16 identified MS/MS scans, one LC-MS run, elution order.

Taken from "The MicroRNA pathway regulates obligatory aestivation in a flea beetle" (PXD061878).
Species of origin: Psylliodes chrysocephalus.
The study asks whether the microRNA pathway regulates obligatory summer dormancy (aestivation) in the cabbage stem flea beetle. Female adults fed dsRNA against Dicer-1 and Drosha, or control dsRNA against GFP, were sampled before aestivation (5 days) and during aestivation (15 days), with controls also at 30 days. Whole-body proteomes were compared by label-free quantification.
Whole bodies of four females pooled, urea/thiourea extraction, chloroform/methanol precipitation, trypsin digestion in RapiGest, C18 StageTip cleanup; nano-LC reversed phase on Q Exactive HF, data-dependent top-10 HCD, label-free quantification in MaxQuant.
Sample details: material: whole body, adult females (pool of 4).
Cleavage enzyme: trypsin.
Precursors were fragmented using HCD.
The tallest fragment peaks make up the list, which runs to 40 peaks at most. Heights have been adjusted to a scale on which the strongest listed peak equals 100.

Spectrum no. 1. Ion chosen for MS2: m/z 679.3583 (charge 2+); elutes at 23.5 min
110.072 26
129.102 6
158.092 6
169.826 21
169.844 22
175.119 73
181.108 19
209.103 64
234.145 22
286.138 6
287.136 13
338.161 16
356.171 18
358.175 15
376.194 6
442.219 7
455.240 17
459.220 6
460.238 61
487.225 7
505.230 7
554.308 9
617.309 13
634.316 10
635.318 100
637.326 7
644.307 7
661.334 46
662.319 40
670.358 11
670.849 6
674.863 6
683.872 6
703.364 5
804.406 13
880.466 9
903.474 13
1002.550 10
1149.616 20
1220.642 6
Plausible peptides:
- HAFVVTGSVPESK (99%)
Annotated peaks:
110.072 26 Imm-H
129.102 6 y1-H2O
158.092 6 unknown
169.826 21 unknown
169.844 22 unknown
175.119 73 unknown
181.108 19 a2
209.103 64 b2
234.145 22 y2
286.138 6 unknown
287.136 13 unknown
338.161 16 b3-H2O
356.171 18 b3
358.175 15 unknown
376.194 6 unknown
442.219 7 unknown
455.240 17 b4
459.220 6 unknown
460.238 61 y4
487.225 7 unknown
505.230 7 unknown
554.308 9 b5
617.309 13 unknown
634.316 10 unknown
635.318 100 unknown
637.326 7 unknown
644.307 7 unknown
661.334 46 unknown
662.319 40 unknown
670.358 11 precursor-H2O++
670.849 6 precursor-NH3++
674.863 6 unknown
683.872 6 unknown
703.364 5 y7
804.406 13 y8
880.466 9 b9-H2O
903.474 13 y9
1002.550 10 y10
1149.616 20 y11
1220.642 6 y12

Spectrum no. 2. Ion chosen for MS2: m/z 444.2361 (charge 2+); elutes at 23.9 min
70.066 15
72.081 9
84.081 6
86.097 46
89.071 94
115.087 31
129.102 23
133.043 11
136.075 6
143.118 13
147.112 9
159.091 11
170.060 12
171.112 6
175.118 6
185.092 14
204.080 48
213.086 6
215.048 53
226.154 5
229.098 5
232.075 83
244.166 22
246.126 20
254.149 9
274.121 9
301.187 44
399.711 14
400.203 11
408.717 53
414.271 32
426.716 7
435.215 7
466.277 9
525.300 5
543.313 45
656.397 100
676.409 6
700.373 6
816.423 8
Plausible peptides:
- AC[Carbamidomethyl]LELGPK (99%)
Annotated peaks:
70.066 15 Imm-P
72.081 9 unknown
84.081 6 Imm-K-NH3
86.097 46 Imm-L/I
89.071 94 unknown
115.087 31 unknown
129.102 23 y1-H2O
133.043 11 Imm-C(cam)
136.075 6 unknown
143.118 13 int. LG-CO
147.112 9 y1
159.091 11 unknown
170.060 12 unknown
171.112 6 int. LG
175.118 6 unknown
185.092 14 unknown
204.080 48 a2
213.086 6 unknown
215.048 53 unknown
226.154 5 y2-H2O
229.098 5 unknown
232.075 83 b2
244.166 22 y2
246.126 20 int. C[Carbamidomethyl]L-CO
254.149 9 unknown
274.121 9 int. C[Carbamidomethyl]L
301.187 44 y3
399.711 14 y7-H2O++
400.203 11 y7-NH3++
408.717 53 y7++
414.271 32 y4
426.716 7 unknown
435.215 7 unknown
466.277 9 unknown
525.300 5 y5-H2O
543.313 45 y5
656.397 100 y6
676.409 6 unknown
700.373 6 unknown
816.423 8 y7

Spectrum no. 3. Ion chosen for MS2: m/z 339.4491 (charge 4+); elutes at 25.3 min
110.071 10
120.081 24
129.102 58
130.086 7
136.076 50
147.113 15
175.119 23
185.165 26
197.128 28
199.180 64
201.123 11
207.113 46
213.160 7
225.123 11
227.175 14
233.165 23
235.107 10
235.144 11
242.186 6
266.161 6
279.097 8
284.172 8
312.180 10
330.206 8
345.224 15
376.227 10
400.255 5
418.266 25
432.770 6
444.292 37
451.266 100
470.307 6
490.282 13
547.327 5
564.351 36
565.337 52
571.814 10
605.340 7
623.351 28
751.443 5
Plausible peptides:
- LVYDIKPEIHK (99%)
Annotated peaks:
110.071 10 Imm-H
120.081 24 unknown
129.102 58 y1-H2O
130.086 7 y1-NH3
136.076 50 Imm-Y
147.113 15 y1
175.119 23 unknown
185.165 26 a2
197.128 28 unknown
199.180 64 unknown
201.123 11 unknown
207.113 46 unknown
213.160 7 b2
225.123 11 unknown
227.175 14 unknown
233.165 23 unknown
235.107 10 unknown
235.144 11 unknown
242.186 6 unknown
266.161 6 y2-H2O
279.097 8 unknown
284.172 8 y2
312.180 10 y5++
330.206 8 unknown
345.224 15 unknown
376.227 10 b3
400.255 5 unknown
418.266 25 unknown
432.770 6 y7++
444.292 37 unknown
451.266 100 unknown
470.307 6 unknown
490.282 13 y8++
547.327 5 unknown
564.351 36 unknown
565.337 52 unknown
571.814 10 y9++
605.340 7 y5-H2O
623.351 28 y5
751.443 5 y6

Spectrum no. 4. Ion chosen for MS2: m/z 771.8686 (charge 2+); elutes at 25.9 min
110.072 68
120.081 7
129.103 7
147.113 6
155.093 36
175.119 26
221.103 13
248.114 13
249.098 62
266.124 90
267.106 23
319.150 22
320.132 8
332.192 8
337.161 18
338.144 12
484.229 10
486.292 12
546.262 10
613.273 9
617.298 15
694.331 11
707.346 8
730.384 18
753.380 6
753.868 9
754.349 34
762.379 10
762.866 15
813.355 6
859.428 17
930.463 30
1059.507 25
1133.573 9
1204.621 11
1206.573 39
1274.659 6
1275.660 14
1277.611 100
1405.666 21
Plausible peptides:
- HQAFEAELAANADR (99%)
Annotated peaks:
110.072 68 Imm-H
120.081 7 Imm-F
129.103 7 unknown
147.113 6 unknown
155.093 36 unknown
175.119 26 y1
221.103 13 unknown
248.114 13 b2-H2O
249.098 62 b2-NH3
266.124 90 b2
267.106 23 unknown
319.150 22 b3-H2O
320.132 8 b3-NH3
332.192 8 unknown
337.161 18 b3
338.144 12 unknown
484.229 10 b4
486.292 12 unknown
546.262 10 y5
613.273 9 b5
617.298 15 y6
694.331 11 y13-H2O++
707.346 8 unknown
730.384 18 y7
753.380 6 unknown
753.868 9 unknown
754.349 34 unknown
762.379 10 unknown
762.866 15 precursor-H2O++
813.355 6 b7
859.428 17 y8
930.463 30 y9
1059.507 25 y10
1133.573 9 unknown
1204.621 11 unknown
1206.573 39 y11
1274.659 6 unknown
1275.660 14 unknown
1277.611 100 y12
1405.666 21 y13

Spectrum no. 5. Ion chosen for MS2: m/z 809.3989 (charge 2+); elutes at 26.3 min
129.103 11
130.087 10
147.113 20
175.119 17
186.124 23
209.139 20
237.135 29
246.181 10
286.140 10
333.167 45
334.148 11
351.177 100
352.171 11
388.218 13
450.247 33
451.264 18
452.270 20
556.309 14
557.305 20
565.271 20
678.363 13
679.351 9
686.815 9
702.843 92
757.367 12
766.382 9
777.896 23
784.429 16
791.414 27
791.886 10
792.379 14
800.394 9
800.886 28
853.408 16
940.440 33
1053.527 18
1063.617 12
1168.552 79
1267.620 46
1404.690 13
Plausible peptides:
- NVHVDLSSSSMNTVK (99%)
Annotated peaks:
129.103 11 y1-H2O
130.087 10 y1-NH3
147.113 20 y1
175.119 17 unknown
186.124 23 a2
209.139 20 int. VH-CO
237.135 29 int. VH
246.181 10 y2
286.140 10 unknown
333.167 45 b3-H2O
334.148 11 b3-NH3
351.177 100 b3
352.171 11 unknown
388.218 13 unknown
450.247 33 b4
451.264 18 unknown
452.270 20 unknown
556.309 14 unknown
557.305 20 unknown
565.271 20 b5
678.363 13 b6
679.351 9 y6
686.815 9 b13++
702.843 92 y13++
757.367 12 unknown
766.382 9 y7
777.896 23 unknown
784.429 16 unknown
791.414 27 unknown
791.886 10 unknown
792.379 14 unknown
800.394 9 precursor-H2O++
800.886 28 precursor-NH3++
853.408 16 y8
940.440 33 y9
1053.527 18 y10
1063.617 12 unknown
1168.552 79 y11
1267.620 46 y12
1404.690 13 y13

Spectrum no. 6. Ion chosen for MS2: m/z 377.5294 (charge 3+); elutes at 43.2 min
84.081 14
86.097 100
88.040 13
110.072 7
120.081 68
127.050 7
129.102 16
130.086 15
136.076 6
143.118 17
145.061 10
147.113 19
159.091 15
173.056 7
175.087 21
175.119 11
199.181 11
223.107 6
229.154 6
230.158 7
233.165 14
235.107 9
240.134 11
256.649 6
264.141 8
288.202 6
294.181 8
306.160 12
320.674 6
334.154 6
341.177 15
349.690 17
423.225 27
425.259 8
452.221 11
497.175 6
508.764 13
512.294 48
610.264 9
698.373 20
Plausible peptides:
- DGLFWSHIR (99%)
Annotated peaks:
84.081 14 unknown
86.097 100 Imm-L/I
88.040 13 a1
110.072 7 Imm-H
120.081 68 Imm-F
127.050 7 unknown
129.102 16 unknown
130.086 15 unknown
136.076 6 unknown
143.118 17 unknown
145.061 10 a2
147.113 19 unknown
159.091 15 Imm-W
173.056 7 b2
175.087 21 unknown
175.119 11 y1
199.181 11 unknown
223.107 6 unknown
229.154 6 unknown
230.158 7 unknown
233.165 14 unknown
235.107 9 unknown
240.134 11 unknown
256.649 6 y4++
264.141 8 unknown
288.202 6 y2
294.181 8 unknown
306.160 12 int. FW-CO
320.674 6 unknown
334.154 6 int. FW
341.177 15 y5-NH3++
349.690 17 y5++
423.225 27 y6++
425.259 8 y3
452.221 11 unknown
497.175 6 unknown
508.764 13 unknown
512.294 48 y4
610.264 9 unknown
698.373 20 y5

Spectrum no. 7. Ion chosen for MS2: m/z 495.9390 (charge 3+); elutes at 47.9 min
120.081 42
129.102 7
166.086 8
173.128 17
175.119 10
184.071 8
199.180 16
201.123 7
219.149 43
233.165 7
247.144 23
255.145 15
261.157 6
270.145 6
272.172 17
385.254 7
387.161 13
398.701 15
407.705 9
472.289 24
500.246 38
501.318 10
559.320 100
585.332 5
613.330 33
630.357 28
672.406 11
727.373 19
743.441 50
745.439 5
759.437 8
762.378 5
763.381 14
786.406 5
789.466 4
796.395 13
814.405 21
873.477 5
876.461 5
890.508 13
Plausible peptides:
- RDDLLNSLSSIPR (99%)
Annotated peaks:
120.081 42 unknown
129.102 7 unknown
166.086 8 unknown
173.128 17 int. SL-CO
175.119 10 y1
184.071 8 unknown
199.180 16 unknown
201.123 7 int. SL
219.149 43 unknown
233.165 7 unknown
247.144 23 unknown
255.145 15 y2-NH3
261.157 6 unknown
270.145 6 unknown
272.172 17 y2
385.254 7 y3
387.161 13 b3
398.701 15 b7-H2O++
407.705 9 b7++
472.289 24 y4
500.246 38 b4
501.318 10 unknown
559.320 100 y5
585.332 5 a5
613.330 33 b5
630.357 28 unknown
672.406 11 y6
727.373 19 b6
743.441 50 unknown
745.439 5 unknown
759.437 8 y7
762.378 5 unknown
763.381 14 unknown
786.406 5 a7
789.466 4 unknown
796.395 13 b7-H2O
814.405 21 b7
873.477 5 y8
876.461 5 unknown
890.508 13 unknown

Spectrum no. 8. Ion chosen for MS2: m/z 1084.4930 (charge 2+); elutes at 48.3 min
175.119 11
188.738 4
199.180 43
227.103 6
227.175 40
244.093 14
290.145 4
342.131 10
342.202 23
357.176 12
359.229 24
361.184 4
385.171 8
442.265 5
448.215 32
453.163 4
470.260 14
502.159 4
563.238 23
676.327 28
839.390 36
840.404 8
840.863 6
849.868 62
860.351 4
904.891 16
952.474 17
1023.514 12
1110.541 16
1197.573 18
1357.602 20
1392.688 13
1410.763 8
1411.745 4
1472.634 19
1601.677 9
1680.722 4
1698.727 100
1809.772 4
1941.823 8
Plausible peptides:
- IIDQPEDC[Carbamidomethyl]SSALYLDSADR (99%)
Annotated peaks:
175.119 11 y1
188.738 4 unknown
199.180 43 a2
227.103 6 int. PE
227.175 40 b2
244.093 14 int. DQ
290.145 4 y2
342.131 10 int. PED
342.202 23 b3
357.176 12 int. IDQ
359.229 24 unknown
361.184 4 y3
385.171 8 unknown
442.265 5 a4
448.215 32 y4
453.163 4 unknown
470.260 14 b4
502.159 4 int. PEDC[Carbamidomethyl]
563.238 23 y5
676.327 28 y6
839.390 36 y7
840.404 8 unknown
840.863 6 y15-H2O++
849.868 62 y15++
860.351 4 unknown
904.891 16 y16-H2O++
952.474 17 y8
1023.514 12 y9
1110.541 16 y10
1197.573 18 y11
1357.602 20 y12
1392.688 13 unknown
1410.763 8 unknown
1411.745 4 unknown
1472.634 19 y13
1601.677 9 y14
1680.722 4 y15-H2O
1698.727 100 y15
1809.772 4 y16-NH3
1941.823 8 y17

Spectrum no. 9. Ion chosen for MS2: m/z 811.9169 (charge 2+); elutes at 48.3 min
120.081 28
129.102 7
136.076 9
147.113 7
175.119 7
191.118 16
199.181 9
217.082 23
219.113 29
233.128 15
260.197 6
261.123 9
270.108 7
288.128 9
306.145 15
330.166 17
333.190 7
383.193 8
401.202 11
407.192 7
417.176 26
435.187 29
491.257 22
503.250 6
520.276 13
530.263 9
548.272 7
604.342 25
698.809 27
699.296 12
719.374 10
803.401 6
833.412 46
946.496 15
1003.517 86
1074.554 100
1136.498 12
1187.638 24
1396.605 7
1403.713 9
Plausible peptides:
- FASEIAGINDLGTTGR with an M+1 precursor (90%)
Annotated peaks:
120.081 28 Imm-F
129.102 7 unknown
136.076 9 unknown
147.113 7 unknown
175.119 7 y1
191.118 16 a2
199.181 9 unknown
217.082 23 int. SE
219.113 29 b2
233.128 15 unknown
260.197 6 unknown
261.123 9 unknown
270.108 7 unknown
288.128 9 unknown
306.145 15 b3
330.166 17 int. SEI
333.190 7 y3
383.193 8 unknown
401.202 11 int. ASEI
407.192 7 a4
417.176 26 b4-H2O
435.187 29 b4
491.257 22 y5
503.250 6 unknown
520.276 13 a5
530.263 9 b5-H2O
548.272 7 b5
604.342 25 y6
698.809 27 unknown
699.296 12 unknown
719.374 10 y7
803.401 6 unknown
833.412 46 y8
946.496 15 y9
1003.517 86 y10
1074.554 100 y11
1136.498 12 unknown
1187.638 24 y12
1396.605 7 unknown
1403.713 9 y14

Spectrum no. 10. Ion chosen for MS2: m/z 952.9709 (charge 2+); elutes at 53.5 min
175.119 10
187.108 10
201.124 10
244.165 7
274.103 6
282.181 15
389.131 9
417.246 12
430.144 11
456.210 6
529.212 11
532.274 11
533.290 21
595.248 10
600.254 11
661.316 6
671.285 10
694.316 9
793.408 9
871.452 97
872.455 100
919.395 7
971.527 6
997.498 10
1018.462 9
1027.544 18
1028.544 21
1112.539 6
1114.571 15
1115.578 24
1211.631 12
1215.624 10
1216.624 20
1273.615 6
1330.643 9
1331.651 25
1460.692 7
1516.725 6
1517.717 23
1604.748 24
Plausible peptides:
- DLNDHVTIGFPYPTTSK (90%)
Annotated peaks:
175.119 10 unknown
187.108 10 unknown
201.124 10 a2
244.165 7 unknown
274.103 6 unknown
282.181 15 unknown
389.131 9 unknown
417.246 12 unknown
430.144 11 unknown
456.210 6 unknown
529.212 11 unknown
532.274 11 unknown
533.290 21 y5
595.248 10 b5
600.254 11 unknown
661.316 6 unknown
671.285 10 unknown
694.316 9 b6
793.408 9 y7
871.452 97 unknown
872.455 100 unknown
919.395 7 unknown
971.527 6 unknown
997.498 10 y9
1018.462 9 unknown
1027.544 18 unknown
1028.544 21 unknown
1112.539 6 b10
1114.571 15 unknown
1115.578 24 unknown
1211.631 12 y11
1215.624 10 unknown
1216.624 20 unknown
1273.615 6 unknown
1330.643 9 unknown
1331.651 25 unknown
1460.692 7 unknown
1516.725 6 unknown
1517.717 23 unknown
1604.748 24 unknown
Likely co-fragmented peptide: VSISGEDTSGVPLEDLER (2+), giving 175.12 y1 | 187.11 b2 | 417.25 y3 | 532.27 y4 | 661.32 y5 | 871.45 y7 | 1027.54 y9 | 1114.57 y10 | 1215.62 y11 | 1330.64 y12

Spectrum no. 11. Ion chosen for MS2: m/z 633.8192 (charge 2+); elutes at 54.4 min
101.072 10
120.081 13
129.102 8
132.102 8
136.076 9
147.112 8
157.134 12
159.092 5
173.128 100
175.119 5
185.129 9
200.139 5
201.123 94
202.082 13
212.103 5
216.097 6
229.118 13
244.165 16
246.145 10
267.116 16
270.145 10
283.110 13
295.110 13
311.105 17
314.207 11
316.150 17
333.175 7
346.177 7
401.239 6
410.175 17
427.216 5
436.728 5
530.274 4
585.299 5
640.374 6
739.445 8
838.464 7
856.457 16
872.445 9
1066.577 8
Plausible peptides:
- TVLSFGNSQSNL (99%)
Annotated peaks:
101.072 10 Imm-Q
120.081 13 Imm-F
129.102 8 unknown
132.102 8 y1
136.076 9 unknown
147.112 8 unknown
157.134 12 unknown
159.092 5 unknown
173.128 100 a2
175.119 5 unknown
185.129 9 unknown
200.139 5 unknown
201.123 94 b2
202.082 13 int. NS
212.103 5 unknown
216.097 6 int. SQ
229.118 13 y2-NH3
244.165 16 unknown
246.145 10 y2
267.116 16 unknown
270.145 10 unknown
283.110 13 unknown
295.110 13 unknown
311.105 17 unknown
314.207 11 b3
316.150 17 y3-NH3
333.175 7 y3
346.177 7 unknown
401.239 6 b4
410.175 17 unknown
427.216 5 unknown
436.728 5 unknown
530.274 4 unknown
585.299 5 unknown
640.374 6 unknown
739.445 8 unknown
838.464 7 unknown
856.457 16 unknown
872.445 9 unknown
1066.577 8 unknown

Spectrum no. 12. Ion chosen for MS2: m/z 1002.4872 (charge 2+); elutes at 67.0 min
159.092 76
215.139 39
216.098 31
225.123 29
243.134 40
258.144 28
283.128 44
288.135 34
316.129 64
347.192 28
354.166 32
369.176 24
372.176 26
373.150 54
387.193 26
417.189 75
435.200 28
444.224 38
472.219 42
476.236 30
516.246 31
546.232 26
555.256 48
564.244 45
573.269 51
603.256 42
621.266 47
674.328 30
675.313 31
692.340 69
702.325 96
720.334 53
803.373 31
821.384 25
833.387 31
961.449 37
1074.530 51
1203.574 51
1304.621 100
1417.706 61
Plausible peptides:
- ELESQLTELQEDLEAEK (99%)
Annotated peaks:
159.092 76 unknown
215.139 39 a2
216.098 31 unknown
225.123 29 b2-H2O
243.134 40 b2
258.144 28 y2-H2O
283.128 44 unknown
288.135 34 unknown
316.129 64 unknown
347.192 28 y3
354.166 32 b3-H2O
369.176 24 unknown
372.176 26 b3
373.150 54 unknown
387.193 26 unknown
417.189 75 unknown
435.200 28 unknown
444.224 38 unknown
472.219 42 y8-H2O++
476.236 30 y4
516.246 31 unknown
546.232 26 unknown
555.256 48 unknown
564.244 45 unknown
573.269 51 unknown
603.256 42 unknown
621.266 47 unknown
674.328 30 unknown
675.313 31 unknown
692.340 69 unknown
702.325 96 unknown
720.334 53 unknown
803.373 31 unknown
821.384 25 unknown
833.387 31 y7
961.449 37 y8
1074.530 51 y9
1203.574 51 y10
1304.621 100 y11
1417.706 61 y12

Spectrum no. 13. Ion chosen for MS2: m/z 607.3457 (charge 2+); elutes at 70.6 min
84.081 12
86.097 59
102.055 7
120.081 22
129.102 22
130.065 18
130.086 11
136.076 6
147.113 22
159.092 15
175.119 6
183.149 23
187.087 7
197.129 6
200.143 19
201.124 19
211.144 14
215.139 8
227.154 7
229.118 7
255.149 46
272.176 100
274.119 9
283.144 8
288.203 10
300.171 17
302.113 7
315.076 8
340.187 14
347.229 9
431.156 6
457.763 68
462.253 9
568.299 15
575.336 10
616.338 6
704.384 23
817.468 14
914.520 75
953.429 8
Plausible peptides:
- WLPLEIDLSK (99%)
Annotated peaks:
84.081 12 Imm-K-NH3
86.097 59 Imm-L/I
102.055 7 Imm-E
120.081 22 unknown
129.102 22 y1-H2O
130.065 18 unknown
130.086 11 y1-NH3
136.076 6 unknown
147.113 22 y1
159.092 15 Imm-W
175.119 6 unknown
183.149 23 int. LP-CO
187.087 7 unknown
197.129 6 unknown
200.143 19 unknown
201.124 19 int. LS
211.144 14 int. LP
215.139 8 unknown
227.154 7 unknown
229.118 7 int. ID
255.149 46 unknown
272.176 100 a2
274.119 9 unknown
283.144 8 unknown
288.203 10 unknown
300.171 17 b2
302.113 7 unknown
315.076 8 unknown
340.187 14 int. PLE
347.229 9 y3
431.156 6 unknown
457.763 68 y8++
462.253 9 y4
568.299 15 int. PLEID
575.336 10 y5
616.338 6 unknown
704.384 23 y6
817.468 14 y7
914.520 75 y8
953.429 8 unknown

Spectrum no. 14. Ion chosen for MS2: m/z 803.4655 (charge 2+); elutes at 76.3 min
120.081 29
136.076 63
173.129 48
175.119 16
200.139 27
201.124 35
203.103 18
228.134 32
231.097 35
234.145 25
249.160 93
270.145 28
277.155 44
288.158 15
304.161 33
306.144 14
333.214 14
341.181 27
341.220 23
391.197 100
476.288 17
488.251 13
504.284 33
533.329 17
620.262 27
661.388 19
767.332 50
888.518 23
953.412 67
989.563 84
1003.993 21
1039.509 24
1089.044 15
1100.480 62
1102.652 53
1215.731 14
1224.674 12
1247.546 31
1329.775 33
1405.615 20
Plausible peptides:
- YINLLTNIQSLVSK (99%)
Annotated peaks:
120.081 29 unknown
136.076 63 Imm-Y
173.129 48 unknown
175.119 16 unknown
200.139 27 int. IN-CO
201.124 35 unknown
203.103 18 unknown
228.134 32 int. IN
231.097 35 unknown
234.145 25 y2
249.160 93 a2
270.145 28 unknown
277.155 44 b2
288.158 15 unknown
304.161 33 unknown
306.144 14 unknown
333.214 14 y3
341.181 27 unknown
341.220 23 int. INL
391.197 100 b3
476.288 17 a4
488.251 13 unknown
504.284 33 b4
533.329 17 y5
620.262 27 unknown
661.388 19 y6
767.332 50 unknown
888.518 23 y8
953.412 67 unknown
989.563 84 y9
1003.993 21 unknown
1039.509 24 unknown
1089.044 15 unknown
1100.480 62 unknown
1102.652 53 y10
1215.731 14 y11
1224.674 12 unknown
1247.546 31 unknown
1329.775 33 y12
1405.615 20 unknown
Likely co-fragmented peptide: SLSAFFWFSNDER (2+), giving 175.12 y1 | 201.12 b2 | 288.16 b3 | 304.16 y2 | 620.26 y5 | 767.33 y6 | 953.41 y7 | 1100.48 y8 | 1247.55 y9 | 1405.62 y11

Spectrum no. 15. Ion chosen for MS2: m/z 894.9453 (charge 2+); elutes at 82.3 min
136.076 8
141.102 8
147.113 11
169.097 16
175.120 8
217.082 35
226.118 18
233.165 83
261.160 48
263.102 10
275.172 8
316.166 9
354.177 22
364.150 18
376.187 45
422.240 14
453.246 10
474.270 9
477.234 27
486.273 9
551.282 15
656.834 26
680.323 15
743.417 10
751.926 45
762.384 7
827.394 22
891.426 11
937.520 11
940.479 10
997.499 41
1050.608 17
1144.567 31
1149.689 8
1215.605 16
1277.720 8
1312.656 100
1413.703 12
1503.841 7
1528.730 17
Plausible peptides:
- LFDTPAFGLFEEFQK (99%)
Annotated peaks:
136.076 8 unknown
141.102 8 int. PA-CO
147.113 11 y1
169.097 16 int. PA
175.120 8 unknown
217.082 35 int. DT
226.118 18 unknown
233.165 83 a2
261.160 48 b2
263.102 10 int. FD
275.172 8 y2
316.166 9 int. PAF
354.177 22 unknown
364.150 18 int. FDT
376.187 45 b3
422.240 14 y3
453.246 10 unknown
474.270 9 unknown
477.234 27 b4
486.273 9 int. PAFGL
551.282 15 y4
656.834 26 y11++
680.323 15 y5
743.417 10 unknown
751.926 45 unknown
762.384 7 unknown
827.394 22 y6
891.426 11 unknown
937.520 11 unknown
940.479 10 y7
997.499 41 y8
1050.608 17 unknown
1144.567 31 y9
1149.689 8 unknown
1215.605 16 y10
1277.720 8 unknown
1312.656 100 y11
1413.703 12 y12
1503.841 7 unknown
1528.730 17 y13

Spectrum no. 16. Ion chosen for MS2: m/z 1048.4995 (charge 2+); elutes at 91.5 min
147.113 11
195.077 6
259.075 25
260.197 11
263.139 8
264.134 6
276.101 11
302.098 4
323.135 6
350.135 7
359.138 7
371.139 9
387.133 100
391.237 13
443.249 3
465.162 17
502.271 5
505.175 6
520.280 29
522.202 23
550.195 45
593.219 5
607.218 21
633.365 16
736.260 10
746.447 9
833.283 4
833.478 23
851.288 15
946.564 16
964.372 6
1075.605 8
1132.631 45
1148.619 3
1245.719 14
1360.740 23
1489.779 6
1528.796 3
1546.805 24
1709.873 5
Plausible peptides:
- [Gln->pyro-Glu]-QM[Oxidation]QYGEDLGELSLIEMLK (99%)
Annotated peaks:
147.113 11 y1
195.077 6 b2-CH4SO
259.075 25 b2
260.197 11 y2
263.139 8 unknown
264.134 6 unknown
276.101 11 int. M[Oxidation]Q
302.098 4 int. GED
323.135 6 b3-CH4SO
350.135 7 int. YGE
359.138 7 a3
371.139 9 unknown
387.133 100 b3
391.237 13 y3
443.249 3 int. ELSL
465.162 17 int. YGED
502.271 5 y4-H2O
505.175 6 unknown
520.280 29 y4
522.202 23 a4
550.195 45 b4
593.219 5 unknown
607.218 21 b5
633.365 16 y5
736.260 10 b6
746.447 9 y6
833.283 4 b7-H2O
833.478 23 y7
851.288 15 b7
946.564 16 y8
964.372 6 b8
1075.605 8 y9
1132.631 45 y10
1148.619 3 unknown
1245.719 14 y11
1360.740 23 y12
1489.779 6 y13
1528.796 3 y14-H2O
1546.805 24 y14
1709.873 5 y15